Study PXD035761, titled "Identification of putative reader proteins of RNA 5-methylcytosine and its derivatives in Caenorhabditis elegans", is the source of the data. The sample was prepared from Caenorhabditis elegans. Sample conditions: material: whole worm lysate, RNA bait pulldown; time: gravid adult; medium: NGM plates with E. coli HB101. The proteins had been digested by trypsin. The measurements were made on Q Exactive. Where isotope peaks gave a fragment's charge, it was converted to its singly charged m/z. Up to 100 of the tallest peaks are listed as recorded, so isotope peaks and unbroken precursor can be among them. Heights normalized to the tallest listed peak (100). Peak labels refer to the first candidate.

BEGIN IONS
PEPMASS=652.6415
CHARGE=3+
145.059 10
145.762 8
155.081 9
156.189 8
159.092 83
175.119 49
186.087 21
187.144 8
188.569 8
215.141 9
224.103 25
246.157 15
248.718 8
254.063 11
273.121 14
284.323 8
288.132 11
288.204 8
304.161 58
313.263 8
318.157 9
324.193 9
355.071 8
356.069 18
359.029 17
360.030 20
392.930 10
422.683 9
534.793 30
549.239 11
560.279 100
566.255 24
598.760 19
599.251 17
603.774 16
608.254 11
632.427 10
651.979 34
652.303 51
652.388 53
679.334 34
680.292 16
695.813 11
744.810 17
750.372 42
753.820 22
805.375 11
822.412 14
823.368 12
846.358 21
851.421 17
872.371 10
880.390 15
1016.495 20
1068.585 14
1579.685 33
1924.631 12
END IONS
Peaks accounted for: 175.119 y1, 304.161 y2, 566.255 y4, 679.334 y5, 750.372 y6, 851.421 y7, 823.368 b7, 880.390 b8, 603.774 b11^2, 549.239 y4-17
Candidates, best first: {"RFESTSDGPQTAIFDER": "firm, 99%"}
Mods: none
Bonds covered: 8 of 16
Organism: Caenorhabditis elegans